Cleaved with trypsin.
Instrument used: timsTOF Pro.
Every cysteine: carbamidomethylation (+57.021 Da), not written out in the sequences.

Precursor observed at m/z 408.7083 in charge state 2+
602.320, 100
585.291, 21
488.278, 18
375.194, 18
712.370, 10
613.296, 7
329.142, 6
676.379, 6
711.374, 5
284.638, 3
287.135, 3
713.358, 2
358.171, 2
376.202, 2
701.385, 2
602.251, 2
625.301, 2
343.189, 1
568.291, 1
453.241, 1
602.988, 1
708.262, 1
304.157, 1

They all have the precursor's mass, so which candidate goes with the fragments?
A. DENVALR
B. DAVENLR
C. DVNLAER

It's C: DVNLAER. In terms of matched b and y ions, the counts are 1 for A, 1 for B and 6 for C.

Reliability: 0.99
Assignments:
  304.157 y_2
  375.194 y_3
  488.278 y_4
  602.320 y_5
  701.385 y_6
  329.142 b_3
  287.135 y_2-NH3
  358.171 y_3-NH3
  585.291 y_5-NH3